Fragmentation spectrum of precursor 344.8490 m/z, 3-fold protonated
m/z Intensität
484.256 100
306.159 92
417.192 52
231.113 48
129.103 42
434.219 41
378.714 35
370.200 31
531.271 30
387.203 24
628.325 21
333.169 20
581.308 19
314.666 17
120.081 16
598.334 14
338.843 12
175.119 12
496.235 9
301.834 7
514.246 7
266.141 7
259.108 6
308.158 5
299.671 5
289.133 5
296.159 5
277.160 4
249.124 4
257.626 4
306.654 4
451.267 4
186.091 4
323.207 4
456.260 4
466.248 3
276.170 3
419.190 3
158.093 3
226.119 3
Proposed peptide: EFKPPQMR 0.99
Theoretical neutral mass: 1031.5222 Da; Precursor error: +2.8 ppm; Source protein: Uncharacterized protein C10orf67, mitochondrial (C10orf67, Q8IYJ2); Location: 59-66; Organism: Homo sapiens; Observed mass: 1031.525 Da; Residues whose order the peaks leave open: none
Peak annotations:
175.12  y1
306.16  y2
434.22  y3
531.27  y4
266.14  y4++
628.33  y5
314.67  y5++
378.71  y6++
301.83  y7+++
158.09  y1-NH3
289.13  y2-NH3
417.19  y3-NH3
514.25  y4-NH3
257.63  y4-NH3++
370.20  y6-NH3++
259.11  b2-H2O
387.20  b3-H2O
484.26  b4-H2O
581.31  b5-H2O
249.12  a2
338.84  parent-H2O+++
226.12  internal PQ
276.17  internal FK
323.21  internal KPP
451.27  internal KPPQ
120.08  imm(F)

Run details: Species: Homo sapiens. Digested with trypsin. MS2 fragmentation method: HCD.